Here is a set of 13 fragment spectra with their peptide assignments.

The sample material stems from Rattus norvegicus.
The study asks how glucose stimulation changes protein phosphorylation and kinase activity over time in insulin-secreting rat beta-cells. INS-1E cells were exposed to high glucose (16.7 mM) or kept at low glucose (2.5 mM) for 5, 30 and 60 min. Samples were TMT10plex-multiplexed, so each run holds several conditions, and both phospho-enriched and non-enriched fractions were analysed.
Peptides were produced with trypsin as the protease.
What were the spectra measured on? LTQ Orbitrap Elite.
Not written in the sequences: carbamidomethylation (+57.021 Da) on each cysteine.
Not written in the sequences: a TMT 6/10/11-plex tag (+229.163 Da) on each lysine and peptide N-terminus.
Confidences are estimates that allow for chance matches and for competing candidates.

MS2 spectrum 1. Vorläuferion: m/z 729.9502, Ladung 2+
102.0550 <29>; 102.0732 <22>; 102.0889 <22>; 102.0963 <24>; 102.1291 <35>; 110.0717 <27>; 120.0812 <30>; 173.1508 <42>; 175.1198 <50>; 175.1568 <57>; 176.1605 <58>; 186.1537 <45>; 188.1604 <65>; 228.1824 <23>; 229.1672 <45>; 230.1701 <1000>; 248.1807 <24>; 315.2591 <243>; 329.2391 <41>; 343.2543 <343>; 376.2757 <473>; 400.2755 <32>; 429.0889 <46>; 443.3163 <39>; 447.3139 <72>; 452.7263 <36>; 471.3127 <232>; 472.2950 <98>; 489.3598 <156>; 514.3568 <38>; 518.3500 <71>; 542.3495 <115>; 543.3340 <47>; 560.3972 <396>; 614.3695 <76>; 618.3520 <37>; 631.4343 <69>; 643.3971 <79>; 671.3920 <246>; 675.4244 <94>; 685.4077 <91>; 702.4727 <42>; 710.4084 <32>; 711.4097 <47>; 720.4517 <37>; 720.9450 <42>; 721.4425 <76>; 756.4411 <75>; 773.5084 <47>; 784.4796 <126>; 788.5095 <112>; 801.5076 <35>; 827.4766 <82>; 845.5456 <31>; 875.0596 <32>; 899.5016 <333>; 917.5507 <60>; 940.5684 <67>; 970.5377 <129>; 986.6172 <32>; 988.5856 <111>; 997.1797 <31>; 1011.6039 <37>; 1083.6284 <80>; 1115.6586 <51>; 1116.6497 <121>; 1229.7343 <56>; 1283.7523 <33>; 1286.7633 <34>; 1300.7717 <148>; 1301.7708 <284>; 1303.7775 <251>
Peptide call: LQAEIDALK
How sure: 0.99
Calculated mass: 1457.8859 Da | Precursor error: -0.1 ppm | Observed mass: 1457.886 Da | Residues whose order the peaks leave open: none
What each peak is:
376.28  y1
489.36  y2
560.40  y3
675.42  y4
788.51  y5
917.55  y6
988.59  y7
1116.65  y8
343.25  b1
471.31  b2
542.35  b3
671.39  b4
784.48  b5
899.50  b6
970.54  b7
1083.63  b8
315.26  a1
443.32  a2
514.36  a3
643.40  a4
720.95  precursor-H2O^2
721.44  precursor-NH3^2
102.06  immonium E
230.17  whole tag

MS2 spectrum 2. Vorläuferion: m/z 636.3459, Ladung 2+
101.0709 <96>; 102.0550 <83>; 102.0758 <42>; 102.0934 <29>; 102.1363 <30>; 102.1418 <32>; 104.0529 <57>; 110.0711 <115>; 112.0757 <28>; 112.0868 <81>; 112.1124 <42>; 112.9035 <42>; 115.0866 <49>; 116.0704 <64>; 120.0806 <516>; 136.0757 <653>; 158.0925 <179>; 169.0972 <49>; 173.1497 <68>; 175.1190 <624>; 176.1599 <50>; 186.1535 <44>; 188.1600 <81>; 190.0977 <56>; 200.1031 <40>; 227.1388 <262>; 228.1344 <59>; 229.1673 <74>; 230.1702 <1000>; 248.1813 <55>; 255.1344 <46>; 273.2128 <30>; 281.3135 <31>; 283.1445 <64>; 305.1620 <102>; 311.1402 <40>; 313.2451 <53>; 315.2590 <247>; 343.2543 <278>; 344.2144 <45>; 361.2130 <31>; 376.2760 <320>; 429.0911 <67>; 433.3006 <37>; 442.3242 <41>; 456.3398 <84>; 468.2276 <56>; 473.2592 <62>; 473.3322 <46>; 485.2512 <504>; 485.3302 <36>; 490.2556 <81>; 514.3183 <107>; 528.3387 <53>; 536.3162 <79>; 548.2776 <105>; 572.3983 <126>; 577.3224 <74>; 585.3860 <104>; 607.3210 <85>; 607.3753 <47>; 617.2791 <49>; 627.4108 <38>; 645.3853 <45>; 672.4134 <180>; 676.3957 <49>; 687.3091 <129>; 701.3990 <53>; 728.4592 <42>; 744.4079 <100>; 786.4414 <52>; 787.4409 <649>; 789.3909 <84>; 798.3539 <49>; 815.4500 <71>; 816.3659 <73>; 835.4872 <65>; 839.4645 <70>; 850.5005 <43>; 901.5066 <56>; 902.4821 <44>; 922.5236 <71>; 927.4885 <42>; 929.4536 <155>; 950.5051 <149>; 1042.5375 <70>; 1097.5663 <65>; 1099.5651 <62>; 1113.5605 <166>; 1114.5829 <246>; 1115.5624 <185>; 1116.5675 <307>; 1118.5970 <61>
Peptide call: LLESDYFR
How sure: 0.99
Calculated mass: 1270.6760 Da | Precursor error: +0.9 ppm | Taxon: Rattus norvegicus | Observed mass: 1270.677 Da | Residues whose order the peaks leave open: none
What each peak is:
175.12  y1
485.25  y3
687.31  y5
343.25  b1
456.34  b2
585.39  b3
672.41  b4
787.44  b5
950.51  b6
1097.57  b7
158.09  y1-NH3
305.16  y2-NH3
468.23  y3-NH3
315.26  a1
283.14  internal YF-CO
311.14  internal YF
102.06  immonium E
112.09  immonium R-NH3
120.08  immonium F
136.08  immonium Y
230.17  whole tag

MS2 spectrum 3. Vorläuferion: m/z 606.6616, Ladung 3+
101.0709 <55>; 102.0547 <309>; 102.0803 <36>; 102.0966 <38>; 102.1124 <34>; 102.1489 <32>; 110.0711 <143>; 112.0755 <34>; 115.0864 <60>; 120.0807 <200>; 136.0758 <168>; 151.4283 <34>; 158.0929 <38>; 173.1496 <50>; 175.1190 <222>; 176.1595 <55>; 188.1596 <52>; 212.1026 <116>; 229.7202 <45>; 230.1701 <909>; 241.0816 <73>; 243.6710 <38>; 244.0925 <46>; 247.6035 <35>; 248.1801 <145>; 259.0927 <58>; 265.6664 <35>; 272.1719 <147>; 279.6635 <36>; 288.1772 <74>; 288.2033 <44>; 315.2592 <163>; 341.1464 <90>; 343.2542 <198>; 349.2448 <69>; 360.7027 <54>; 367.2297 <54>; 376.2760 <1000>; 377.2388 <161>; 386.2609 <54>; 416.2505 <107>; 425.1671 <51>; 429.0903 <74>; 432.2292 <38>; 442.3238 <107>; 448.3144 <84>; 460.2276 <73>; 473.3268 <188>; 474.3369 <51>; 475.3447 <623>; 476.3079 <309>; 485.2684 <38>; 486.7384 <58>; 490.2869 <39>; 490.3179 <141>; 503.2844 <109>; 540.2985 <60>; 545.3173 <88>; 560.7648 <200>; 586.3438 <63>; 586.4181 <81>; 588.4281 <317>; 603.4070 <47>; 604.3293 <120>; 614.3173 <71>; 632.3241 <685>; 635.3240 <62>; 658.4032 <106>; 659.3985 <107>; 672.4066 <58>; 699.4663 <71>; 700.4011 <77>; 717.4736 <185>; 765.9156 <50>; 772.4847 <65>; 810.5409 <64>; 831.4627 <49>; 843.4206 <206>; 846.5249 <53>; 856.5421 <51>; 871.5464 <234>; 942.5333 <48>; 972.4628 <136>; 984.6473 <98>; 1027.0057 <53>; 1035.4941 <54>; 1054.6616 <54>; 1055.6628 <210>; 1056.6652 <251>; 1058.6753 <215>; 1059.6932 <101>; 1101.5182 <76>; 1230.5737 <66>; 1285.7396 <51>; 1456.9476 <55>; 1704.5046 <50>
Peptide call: WSEPNEEELVK
How sure: 0.99
Calculated mass: 1816.9613 Da | Precursor error: +0.9 ppm | Taxon: Rattus norvegicus | Observed mass: 1816.963 Da | Residues whose order the peaks leave open: P4-N5
What each peak is:
376.28  y1
475.34  y2
588.43  y3
717.47  y4
416.25  b1
503.28  b2
632.32  b3
843.42  b5
972.46  b6
699.47  y4-H2O
485.27  b2-H2O
614.32  b3-H2O
604.33  a3
341.15  internal EPN
102.05  immonium E
230.17  whole tag

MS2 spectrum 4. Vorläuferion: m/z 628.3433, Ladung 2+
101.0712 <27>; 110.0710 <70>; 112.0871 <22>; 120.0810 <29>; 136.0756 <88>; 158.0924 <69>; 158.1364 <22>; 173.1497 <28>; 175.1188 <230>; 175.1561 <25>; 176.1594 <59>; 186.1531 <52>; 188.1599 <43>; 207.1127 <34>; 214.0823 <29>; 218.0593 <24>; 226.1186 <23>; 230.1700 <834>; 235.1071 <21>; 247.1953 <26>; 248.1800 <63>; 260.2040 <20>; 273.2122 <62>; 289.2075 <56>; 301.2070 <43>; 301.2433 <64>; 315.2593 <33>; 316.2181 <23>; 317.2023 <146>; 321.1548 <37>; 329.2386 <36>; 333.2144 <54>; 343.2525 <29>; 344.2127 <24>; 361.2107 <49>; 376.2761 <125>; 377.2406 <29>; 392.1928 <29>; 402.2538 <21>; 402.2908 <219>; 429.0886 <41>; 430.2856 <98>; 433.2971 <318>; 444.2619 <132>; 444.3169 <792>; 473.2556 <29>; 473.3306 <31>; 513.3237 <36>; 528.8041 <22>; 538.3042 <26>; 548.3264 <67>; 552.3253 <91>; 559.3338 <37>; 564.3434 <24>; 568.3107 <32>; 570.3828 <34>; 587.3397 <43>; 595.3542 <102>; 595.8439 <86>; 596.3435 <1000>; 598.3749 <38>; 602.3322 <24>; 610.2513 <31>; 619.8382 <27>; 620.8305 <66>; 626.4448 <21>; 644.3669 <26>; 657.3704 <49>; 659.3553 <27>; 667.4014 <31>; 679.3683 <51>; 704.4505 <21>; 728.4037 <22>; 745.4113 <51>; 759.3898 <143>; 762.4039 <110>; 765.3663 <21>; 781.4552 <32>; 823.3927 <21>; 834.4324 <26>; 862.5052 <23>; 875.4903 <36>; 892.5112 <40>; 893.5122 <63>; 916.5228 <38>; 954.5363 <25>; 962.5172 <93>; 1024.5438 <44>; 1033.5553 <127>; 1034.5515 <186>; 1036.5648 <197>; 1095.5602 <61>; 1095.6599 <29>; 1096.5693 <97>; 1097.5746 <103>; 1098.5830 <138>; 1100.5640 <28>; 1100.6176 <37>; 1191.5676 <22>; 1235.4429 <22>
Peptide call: SIM[Oxidation]MDGK
How sure: 0.85
Alternative assignments: another sequence or form (0.15)
Calculated mass: 1254.6718 Da | Precursor error: +0.2 ppm | Taxon: Rattus norvegicus | Observed mass: 1254.672 Da | Residues whose order the peaks leave open: none
What each peak is:
376.28  y1
433.30  y2
548.33  y3
679.37  y4
317.20  b1
430.29  b2
823.39  b5
762.40  y5-CH4SO
875.49  y6-CH4SO
513.32  b3-CH4SO
644.37  b4-CH4SO
759.39  b5-CH4SO
289.21  a1
402.29  a2
596.34  precursor-CH4SO^2
619.84  precursor-NH3^2
230.17  whole tag

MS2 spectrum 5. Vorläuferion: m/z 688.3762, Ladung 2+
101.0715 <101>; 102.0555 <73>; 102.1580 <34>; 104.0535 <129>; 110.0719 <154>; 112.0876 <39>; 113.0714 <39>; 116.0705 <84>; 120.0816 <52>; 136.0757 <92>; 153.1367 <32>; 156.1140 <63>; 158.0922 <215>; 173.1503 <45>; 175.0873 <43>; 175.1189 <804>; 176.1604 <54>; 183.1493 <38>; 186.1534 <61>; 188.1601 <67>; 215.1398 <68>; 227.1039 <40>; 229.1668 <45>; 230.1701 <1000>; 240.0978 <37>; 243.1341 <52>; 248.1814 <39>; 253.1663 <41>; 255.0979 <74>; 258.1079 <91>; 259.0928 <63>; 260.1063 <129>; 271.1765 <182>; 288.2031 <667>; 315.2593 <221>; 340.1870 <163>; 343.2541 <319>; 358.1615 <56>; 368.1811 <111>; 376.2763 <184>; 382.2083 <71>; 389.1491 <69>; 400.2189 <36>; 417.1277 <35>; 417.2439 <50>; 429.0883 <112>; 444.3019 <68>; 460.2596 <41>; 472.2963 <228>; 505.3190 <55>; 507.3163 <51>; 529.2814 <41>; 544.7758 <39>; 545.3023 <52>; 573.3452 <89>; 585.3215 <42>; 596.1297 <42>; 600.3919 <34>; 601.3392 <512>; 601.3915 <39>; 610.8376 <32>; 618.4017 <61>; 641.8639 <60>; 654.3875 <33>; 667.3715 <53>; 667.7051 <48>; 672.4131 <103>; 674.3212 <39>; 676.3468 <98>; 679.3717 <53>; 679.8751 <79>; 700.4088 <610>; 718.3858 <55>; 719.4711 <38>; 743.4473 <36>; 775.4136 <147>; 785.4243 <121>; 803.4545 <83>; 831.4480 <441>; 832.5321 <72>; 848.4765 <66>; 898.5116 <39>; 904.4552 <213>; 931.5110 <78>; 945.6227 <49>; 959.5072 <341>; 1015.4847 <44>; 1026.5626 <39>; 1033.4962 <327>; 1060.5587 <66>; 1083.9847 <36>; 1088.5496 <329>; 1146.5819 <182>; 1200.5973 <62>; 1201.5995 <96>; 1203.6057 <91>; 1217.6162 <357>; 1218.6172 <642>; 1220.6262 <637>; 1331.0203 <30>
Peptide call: LEEVMQELR
How sure: 0.99
Calculated mass: 1374.7380 Da | Precursor error: -0.1 ppm | Taxon: Rattus norvegicus | Observed mass: 1374.738 Da | Residues whose order the peaks leave open: none
What each peak is:
175.12  y1
288.20  y2
417.24  y3
545.30  y4
676.35  y5
775.41  y6
904.46  y7
1033.50  y8
343.25  b1
472.30  b2
601.34  b3
700.41  b4
831.45  b5
959.51  b6
1088.55  b7
158.09  y1-NH3
271.18  y2-NH3
400.22  y3-NH3
1015.48  y8-H2O
315.26  a1
444.30  a2
573.35  a3
672.41  a4
803.45  a5
931.51  a6
1060.56  a7
679.37  precursor-H2O^2
215.14  internal EL-CO
240.10  internal QE-H2O
243.13  internal EL
258.11  internal QE
259.09  internal EE
260.11  internal MQ
358.16  internal EEV
389.15  internal MQE
101.07  immonium Q
102.06  immonium E
104.05  immonium M
112.09  immonium R-NH3
230.17  whole tag
679.88  precursor-H2O^2 13C

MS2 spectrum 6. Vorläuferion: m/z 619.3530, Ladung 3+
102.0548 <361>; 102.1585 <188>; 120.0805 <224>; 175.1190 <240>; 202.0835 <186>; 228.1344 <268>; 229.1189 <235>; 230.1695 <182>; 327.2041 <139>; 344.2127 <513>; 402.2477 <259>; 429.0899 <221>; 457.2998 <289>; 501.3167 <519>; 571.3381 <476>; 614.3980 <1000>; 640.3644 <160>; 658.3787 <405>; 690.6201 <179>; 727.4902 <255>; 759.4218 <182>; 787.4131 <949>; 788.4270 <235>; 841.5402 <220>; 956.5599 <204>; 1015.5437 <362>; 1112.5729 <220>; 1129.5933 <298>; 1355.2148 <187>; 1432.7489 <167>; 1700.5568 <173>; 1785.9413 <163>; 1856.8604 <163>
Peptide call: NLNSEIDNILVNLR
How sure: 0.99
Calculated mass: 1855.0366 Da | Precursor error: +0.3 ppm | Taxon: Rattus norvegicus | Observed mass: 1855.037 Da | Residues whose order the peaks leave open: N12-L13
What each peak is:
175.12  y1
402.25  y3
501.32  y4
614.40  y5
727.49  y6
841.54  y7
956.56  y8
344.21  b1
457.30  b2
571.34  b3
658.38  b4
787.41  b5
1015.54  b7
640.36  b4-H2O
759.42  a5
202.08  internal NS
228.13  internal LN
229.12  internal ID
327.20  internal LVN
102.05  immonium E
230.17  whole tag

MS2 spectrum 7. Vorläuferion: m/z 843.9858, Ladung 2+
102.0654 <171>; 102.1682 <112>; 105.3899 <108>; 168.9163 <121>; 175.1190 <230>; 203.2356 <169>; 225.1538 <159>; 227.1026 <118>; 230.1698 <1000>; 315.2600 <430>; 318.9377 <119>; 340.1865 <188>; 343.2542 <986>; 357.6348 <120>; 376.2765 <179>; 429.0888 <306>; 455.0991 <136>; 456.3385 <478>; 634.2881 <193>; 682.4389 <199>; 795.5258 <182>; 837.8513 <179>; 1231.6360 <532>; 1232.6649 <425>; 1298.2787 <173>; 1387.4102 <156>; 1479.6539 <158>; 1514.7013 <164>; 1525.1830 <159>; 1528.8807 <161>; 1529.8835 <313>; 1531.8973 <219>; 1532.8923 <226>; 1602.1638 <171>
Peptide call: LLPELLQPYSER
How sure: 0.90
Calculated mass: 1685.9555 Da | Precursor error: +0.9 ppm | Taxon: Rattus norvegicus | Observed mass: 1685.957 Da | Residues whose order the peaks leave open: P3-E4, L6-E11
What each peak is:
175.12  y1
1231.64  y10
343.25  b1
456.34  b2
682.44  b4
795.53  b5
634.29  y5-NH3
315.26  a1
340.19  internal LPE
230.17  whole tag

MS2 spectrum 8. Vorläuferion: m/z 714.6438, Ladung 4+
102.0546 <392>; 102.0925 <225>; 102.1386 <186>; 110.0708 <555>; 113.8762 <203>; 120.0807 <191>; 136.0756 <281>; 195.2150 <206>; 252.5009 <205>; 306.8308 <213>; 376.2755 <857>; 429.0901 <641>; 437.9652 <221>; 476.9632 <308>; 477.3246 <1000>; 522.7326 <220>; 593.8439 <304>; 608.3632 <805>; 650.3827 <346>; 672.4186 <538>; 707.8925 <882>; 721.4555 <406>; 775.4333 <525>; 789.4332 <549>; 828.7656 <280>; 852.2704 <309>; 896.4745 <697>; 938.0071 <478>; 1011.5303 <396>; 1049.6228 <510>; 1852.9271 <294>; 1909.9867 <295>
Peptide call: ETLVYLTHLDYVDTEIIMTK
How sure: 0.99
Calculated mass: 2854.5444 Da | Precursor error: +0.6 ppm | Observed mass: 2854.546 Da | Residues whose order the peaks leave open: E1-V4, Y5-T7, V12-D13, T14-E15
What each peak is:
376.28  y1
477.32  y2
608.36  y3
721.46  y4
672.42  b4
1049.62  b7
593.84  b8^2
650.38  b9^2
707.89  b10^2
789.43  b11^2
896.47  b13^2
1011.53  b15^2
938.01  b14-H2O^2
102.05  immonium E
110.07  immonium H
136.08  immonium Y

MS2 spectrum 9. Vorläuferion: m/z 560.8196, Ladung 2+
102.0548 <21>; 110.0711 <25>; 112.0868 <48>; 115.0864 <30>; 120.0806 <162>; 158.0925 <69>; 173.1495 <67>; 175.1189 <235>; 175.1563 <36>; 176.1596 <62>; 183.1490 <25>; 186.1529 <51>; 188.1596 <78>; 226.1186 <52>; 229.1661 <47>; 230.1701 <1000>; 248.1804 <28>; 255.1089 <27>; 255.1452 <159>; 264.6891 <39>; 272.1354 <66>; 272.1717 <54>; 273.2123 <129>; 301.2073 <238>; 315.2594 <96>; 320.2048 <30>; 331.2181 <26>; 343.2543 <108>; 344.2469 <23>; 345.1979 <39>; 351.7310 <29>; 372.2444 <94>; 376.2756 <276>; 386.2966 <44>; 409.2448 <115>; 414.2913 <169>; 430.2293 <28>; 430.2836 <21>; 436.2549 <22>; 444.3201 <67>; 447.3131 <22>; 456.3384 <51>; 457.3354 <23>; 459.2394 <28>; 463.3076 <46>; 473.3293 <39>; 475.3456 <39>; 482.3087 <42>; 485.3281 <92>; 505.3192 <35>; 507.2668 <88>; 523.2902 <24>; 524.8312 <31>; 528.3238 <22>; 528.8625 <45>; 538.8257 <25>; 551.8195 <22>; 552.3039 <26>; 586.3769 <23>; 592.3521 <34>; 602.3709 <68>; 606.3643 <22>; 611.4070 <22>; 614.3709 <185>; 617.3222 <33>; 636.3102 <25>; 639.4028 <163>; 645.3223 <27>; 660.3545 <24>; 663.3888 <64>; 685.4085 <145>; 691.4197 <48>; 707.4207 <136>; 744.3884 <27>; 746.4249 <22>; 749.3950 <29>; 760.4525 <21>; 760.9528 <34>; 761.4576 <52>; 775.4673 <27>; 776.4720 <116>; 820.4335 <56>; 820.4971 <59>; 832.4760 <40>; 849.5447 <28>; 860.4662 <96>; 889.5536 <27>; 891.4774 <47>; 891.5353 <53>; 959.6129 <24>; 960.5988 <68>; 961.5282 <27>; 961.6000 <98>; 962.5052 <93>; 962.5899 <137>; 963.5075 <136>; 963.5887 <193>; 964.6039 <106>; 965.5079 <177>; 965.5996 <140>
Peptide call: AAIEAFNR
How sure: 0.99
Calculated mass: 1119.6239 Da | Precursor error: +0.6 ppm | Taxon: Rattus norvegicus | Observed mass: 1119.625 Da | Residues whose order the peaks leave open: none
What each peak is:
175.12  y1
507.27  y4
636.31  y5
749.40  y6
820.43  y7
301.21  b1
372.24  b2
485.33  b3
614.37  b4
685.41  b5
832.48  b6
158.09  y1-NH3
272.14  y2-NH3
273.21  a1
344.25  a2
457.34  a3
586.38  a4
551.82  precursor-H2O^2
552.30  precursor-NH3^2
102.05  immonium E
112.09  immonium R-NH3
120.08  immonium F
230.17  whole tag

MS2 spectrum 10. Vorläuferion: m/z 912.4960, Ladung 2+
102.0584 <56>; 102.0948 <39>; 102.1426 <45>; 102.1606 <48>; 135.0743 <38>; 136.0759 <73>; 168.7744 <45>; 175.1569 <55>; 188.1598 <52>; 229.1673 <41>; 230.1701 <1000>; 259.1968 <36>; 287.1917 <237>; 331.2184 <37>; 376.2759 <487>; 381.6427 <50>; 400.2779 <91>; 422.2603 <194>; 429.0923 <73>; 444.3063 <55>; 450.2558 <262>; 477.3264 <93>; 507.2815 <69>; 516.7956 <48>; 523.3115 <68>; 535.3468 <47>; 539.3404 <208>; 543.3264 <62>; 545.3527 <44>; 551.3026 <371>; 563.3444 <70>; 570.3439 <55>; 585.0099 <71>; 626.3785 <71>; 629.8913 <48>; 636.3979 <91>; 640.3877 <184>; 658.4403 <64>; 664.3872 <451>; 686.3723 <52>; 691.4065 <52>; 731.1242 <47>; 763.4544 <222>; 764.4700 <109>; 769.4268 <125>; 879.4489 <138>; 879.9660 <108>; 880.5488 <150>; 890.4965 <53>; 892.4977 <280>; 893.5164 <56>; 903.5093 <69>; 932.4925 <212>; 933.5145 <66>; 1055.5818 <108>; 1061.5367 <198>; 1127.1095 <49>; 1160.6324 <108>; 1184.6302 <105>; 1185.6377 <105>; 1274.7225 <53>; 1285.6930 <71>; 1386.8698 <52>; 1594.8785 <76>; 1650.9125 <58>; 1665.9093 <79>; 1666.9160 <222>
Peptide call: GYTLVEYETYK
How sure: 0.99
Calculated mass: 1822.9759 Da | Precursor error: +0.9 ppm | Taxon: Rattus norvegicus | Observed mass: 1822.977 Da | Residues whose order the peaks leave open: none
What each peak is:
376.28  y1
539.34  y2
640.39  y3
769.43  y4
932.49  y5
1061.54  y6
287.19  b1
450.26  b2
551.30  b3
664.39  b4
763.45  b5
892.50  b6
259.20  a1
422.26  a2
523.31  a3
136.08  immonium Y
230.17  whole tag

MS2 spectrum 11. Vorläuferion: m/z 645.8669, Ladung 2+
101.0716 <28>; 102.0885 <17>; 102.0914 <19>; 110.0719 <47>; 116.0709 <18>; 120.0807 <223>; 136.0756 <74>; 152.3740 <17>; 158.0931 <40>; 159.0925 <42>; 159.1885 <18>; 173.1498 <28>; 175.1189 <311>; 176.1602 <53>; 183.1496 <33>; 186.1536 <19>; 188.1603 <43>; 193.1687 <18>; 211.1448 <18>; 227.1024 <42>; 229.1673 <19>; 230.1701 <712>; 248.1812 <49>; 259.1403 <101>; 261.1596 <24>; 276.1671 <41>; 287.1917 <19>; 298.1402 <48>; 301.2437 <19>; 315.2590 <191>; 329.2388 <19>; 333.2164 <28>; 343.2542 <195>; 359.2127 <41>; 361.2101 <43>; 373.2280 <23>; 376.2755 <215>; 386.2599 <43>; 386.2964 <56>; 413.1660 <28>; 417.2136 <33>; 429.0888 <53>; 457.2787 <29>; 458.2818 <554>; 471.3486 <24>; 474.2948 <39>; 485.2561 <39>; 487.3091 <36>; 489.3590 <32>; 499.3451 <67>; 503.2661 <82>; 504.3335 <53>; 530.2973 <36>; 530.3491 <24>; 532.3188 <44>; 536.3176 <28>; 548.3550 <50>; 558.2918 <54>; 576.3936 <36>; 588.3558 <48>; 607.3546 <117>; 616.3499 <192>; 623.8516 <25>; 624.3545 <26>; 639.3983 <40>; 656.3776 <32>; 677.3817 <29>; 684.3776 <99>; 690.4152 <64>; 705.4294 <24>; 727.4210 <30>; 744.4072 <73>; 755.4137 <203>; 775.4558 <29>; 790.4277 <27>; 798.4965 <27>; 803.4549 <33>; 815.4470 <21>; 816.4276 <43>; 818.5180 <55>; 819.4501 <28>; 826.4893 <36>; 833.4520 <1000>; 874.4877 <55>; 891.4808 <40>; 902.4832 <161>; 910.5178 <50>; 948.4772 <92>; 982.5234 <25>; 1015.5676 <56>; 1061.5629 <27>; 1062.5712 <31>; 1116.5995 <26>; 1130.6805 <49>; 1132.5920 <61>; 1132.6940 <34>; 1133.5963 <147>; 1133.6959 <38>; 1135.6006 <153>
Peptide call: IDPEAFITR
How sure: 0.99
Calculated mass: 1289.7182 Da | Precursor error: +0.8 ppm | Observed mass: 1289.719 Da | Residues whose order the peaks leave open: P3-E4
What each peak is:
175.12  y1
276.17  y2
536.32  y4
607.35  y5
833.45  y7
948.48  y8
343.25  b1
458.28  b2
684.38  b4
755.41  b5
902.48  b6
1015.57  b7
158.09  y1-NH3
259.14  y2-NH3
815.45  y7-H2O
816.43  y7-NH3
315.26  a1
656.38  a4
727.42  a5
874.49  a6
227.10  internal PE
261.16  internal FI
298.14  internal PEA
413.17  internal DPEA
558.29  internal PEAFI
120.08  immonium F
230.17  whole tag

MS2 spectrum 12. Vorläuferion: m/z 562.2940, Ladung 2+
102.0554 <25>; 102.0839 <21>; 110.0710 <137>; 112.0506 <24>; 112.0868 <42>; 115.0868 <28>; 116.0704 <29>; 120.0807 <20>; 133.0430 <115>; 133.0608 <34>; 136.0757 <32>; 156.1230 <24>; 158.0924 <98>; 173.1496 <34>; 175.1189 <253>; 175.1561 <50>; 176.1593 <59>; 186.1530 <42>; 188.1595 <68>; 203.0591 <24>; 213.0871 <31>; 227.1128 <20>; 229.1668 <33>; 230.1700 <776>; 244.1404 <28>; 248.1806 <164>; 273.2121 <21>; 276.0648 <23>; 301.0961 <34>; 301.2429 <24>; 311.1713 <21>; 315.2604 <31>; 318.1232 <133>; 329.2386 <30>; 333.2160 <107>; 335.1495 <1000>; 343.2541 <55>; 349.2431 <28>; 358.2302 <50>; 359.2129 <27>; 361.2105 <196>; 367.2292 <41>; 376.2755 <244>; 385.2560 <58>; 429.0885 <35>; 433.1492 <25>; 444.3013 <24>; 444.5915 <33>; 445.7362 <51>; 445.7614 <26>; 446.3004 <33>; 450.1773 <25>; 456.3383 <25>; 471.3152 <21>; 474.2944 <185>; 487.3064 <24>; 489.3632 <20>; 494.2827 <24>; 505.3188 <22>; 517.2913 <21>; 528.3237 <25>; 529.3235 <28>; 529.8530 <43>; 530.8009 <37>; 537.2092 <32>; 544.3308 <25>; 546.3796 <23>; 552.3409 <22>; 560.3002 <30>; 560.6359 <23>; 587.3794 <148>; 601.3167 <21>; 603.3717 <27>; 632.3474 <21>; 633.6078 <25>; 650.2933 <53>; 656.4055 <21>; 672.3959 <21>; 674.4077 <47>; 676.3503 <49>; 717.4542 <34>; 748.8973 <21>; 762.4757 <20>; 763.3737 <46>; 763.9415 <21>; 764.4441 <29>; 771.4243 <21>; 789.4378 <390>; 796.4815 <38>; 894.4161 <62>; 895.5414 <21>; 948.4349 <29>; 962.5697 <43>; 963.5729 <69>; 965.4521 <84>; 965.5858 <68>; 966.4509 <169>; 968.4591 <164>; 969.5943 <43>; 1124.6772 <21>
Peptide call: MLLSDCR
How sure: 0.99
Calculated mass: 1122.5728 Da | Precursor error: +0.5 ppm | Taxon: Rattus norvegicus | Observed mass: 1122.573 Da | Residues whose order the peaks leave open: none
What each peak is:
175.12  y1
335.15  y2
450.18  y3
537.21  y4
650.29  y5
763.37  y6
361.21  b1
474.29  b2
587.38  b3
674.41  b4
789.44  b5
158.09  y1-NH3
318.12  y2-NH3
433.15  y3-NH3
656.41  b4-H2O
771.42  b5-H2O
333.22  a1
446.30  a2
112.09  immonium R-NH3
133.04  immonium C(cam)
230.17  whole tag

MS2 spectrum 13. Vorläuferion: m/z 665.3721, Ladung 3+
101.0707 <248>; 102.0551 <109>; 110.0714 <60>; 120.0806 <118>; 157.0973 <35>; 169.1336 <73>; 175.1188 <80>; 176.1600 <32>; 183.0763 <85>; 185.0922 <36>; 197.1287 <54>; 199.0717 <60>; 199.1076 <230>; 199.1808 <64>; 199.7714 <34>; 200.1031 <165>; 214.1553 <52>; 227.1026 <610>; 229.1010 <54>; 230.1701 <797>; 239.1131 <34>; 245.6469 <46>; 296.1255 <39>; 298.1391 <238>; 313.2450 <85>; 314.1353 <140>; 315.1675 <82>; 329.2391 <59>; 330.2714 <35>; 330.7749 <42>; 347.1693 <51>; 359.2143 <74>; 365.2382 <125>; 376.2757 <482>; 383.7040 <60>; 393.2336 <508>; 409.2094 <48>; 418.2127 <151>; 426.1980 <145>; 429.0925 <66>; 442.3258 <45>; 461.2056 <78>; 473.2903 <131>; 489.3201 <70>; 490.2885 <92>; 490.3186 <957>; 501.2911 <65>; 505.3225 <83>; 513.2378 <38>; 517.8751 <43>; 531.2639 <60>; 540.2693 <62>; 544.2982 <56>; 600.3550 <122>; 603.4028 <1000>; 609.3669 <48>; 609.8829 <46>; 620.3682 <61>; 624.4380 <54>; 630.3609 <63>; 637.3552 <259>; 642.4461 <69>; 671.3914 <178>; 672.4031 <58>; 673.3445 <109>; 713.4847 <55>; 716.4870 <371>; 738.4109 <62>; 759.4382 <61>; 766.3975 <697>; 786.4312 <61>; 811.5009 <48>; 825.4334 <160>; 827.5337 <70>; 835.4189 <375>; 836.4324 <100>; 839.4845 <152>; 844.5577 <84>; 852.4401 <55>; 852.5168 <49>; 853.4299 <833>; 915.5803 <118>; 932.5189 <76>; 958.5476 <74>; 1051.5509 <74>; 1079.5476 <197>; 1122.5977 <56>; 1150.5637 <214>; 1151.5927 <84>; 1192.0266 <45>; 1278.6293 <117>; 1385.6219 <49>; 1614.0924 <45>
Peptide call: YPFESPEAQLLNK
How sure: 0.99
Calculated mass: 1993.0926 Da | Precursor error: +0.9 ppm | Taxon: Rattus norvegicus | Observed mass: 1993.094 Da | Residues whose order the peaks leave open: P6-E7
What each peak is:
376.28  y1
490.32  y2
603.40  y3
716.49  y4
915.58  y6
393.23  b1
490.29  b2
637.36  b3
766.40  b4
853.43  b5
1150.56  b8
1278.63  b9
473.29  y2-NH3
835.42  b5-H2O
365.24  a1
825.43  a5
157.10  internal SP-CO
185.09  internal SP
199.11  internal PE-CO
200.10  internal AQ
227.10  internal PE
296.13  internal ESP-H2O
298.14  internal PEA
314.14  internal ESP
426.20  internal PEAQ
461.21  internal PFES
101.07  immonium Q
102.06  immonium E
120.08  immonium F
230.17  whole tag